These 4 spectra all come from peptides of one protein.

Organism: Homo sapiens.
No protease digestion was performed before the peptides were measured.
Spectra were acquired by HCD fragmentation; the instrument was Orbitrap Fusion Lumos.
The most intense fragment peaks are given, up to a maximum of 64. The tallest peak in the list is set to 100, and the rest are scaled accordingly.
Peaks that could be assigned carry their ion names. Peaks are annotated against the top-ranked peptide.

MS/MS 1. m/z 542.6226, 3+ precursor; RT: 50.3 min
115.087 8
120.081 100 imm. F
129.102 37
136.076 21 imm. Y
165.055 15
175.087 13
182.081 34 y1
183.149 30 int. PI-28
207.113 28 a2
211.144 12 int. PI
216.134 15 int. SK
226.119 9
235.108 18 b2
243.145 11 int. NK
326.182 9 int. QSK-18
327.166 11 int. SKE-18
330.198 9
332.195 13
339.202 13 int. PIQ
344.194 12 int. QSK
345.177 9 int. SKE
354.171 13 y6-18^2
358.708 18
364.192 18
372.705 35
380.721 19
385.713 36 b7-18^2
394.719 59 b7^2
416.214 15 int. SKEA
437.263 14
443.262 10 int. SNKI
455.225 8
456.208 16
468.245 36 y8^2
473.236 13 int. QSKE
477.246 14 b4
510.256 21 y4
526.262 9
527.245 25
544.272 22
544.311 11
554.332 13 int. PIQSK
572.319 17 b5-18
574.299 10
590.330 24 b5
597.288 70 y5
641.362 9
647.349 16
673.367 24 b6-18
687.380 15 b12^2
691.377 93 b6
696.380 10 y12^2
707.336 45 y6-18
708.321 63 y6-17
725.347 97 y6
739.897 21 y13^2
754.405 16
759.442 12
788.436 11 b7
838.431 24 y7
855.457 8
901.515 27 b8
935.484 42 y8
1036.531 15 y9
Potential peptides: {"FSNKITPIQSKEAY": 0.99}

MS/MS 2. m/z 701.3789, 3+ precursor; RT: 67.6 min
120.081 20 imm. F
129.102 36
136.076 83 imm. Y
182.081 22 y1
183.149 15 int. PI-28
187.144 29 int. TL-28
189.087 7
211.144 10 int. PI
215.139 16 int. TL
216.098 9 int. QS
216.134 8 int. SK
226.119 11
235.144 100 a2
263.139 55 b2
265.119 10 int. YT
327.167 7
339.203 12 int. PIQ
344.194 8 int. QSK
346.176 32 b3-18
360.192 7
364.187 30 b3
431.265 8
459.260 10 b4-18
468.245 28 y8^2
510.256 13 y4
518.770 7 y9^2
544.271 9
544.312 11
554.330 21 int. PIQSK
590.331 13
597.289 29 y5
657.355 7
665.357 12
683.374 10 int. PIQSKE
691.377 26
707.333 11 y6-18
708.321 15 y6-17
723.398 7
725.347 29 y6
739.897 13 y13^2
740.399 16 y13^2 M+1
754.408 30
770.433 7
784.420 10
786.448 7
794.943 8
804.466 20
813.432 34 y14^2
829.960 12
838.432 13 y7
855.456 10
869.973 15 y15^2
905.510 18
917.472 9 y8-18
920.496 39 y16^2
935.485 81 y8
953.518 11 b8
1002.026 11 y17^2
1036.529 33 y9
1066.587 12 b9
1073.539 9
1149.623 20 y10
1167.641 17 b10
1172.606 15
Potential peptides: {"VYTLFSNKITPIQSKEAY": 0.99}

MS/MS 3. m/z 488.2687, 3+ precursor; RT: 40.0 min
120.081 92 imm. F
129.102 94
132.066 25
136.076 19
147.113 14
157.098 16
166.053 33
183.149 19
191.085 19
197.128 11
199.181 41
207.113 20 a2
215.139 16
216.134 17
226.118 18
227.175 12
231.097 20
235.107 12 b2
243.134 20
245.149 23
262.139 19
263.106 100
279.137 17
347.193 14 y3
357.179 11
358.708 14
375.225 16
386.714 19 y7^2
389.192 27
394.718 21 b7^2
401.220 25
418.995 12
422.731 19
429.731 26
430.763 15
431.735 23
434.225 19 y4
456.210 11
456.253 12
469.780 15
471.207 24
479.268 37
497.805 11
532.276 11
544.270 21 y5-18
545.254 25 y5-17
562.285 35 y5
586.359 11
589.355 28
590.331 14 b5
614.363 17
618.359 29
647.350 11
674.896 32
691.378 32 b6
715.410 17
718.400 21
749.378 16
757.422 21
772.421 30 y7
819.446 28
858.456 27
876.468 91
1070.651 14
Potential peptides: {"FSNKITPIQSKEA": 0.99}

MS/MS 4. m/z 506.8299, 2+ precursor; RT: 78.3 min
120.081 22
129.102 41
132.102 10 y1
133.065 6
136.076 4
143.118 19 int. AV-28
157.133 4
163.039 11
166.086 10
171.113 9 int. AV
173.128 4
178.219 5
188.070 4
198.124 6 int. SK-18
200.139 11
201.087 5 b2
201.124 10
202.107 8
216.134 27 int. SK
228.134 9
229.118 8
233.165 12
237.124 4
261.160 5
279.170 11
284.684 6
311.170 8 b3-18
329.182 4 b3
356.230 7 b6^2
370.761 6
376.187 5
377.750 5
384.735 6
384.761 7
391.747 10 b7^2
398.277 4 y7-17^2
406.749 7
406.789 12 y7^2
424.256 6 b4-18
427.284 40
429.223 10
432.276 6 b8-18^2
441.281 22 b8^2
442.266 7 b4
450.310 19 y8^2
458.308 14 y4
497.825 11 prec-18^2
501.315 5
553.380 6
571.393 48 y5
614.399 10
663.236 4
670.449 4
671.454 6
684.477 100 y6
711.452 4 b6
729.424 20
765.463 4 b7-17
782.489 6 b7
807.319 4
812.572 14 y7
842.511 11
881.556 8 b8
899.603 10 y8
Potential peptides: {"[Acetyl]-ASKLLRAVI": 0.99}

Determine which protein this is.
Adenylate kinase 4, mitochondrial (AK4, P27144).

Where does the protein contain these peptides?
ASKLLRAVI (2-10), VYTLFSNKITPIQSKEAY (206-223), FSNKITPIQSKEA (210-222), FSNKITPIQSKEAY (210-223).

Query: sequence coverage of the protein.
Sequence coverage is 12% (27 of 223 residues).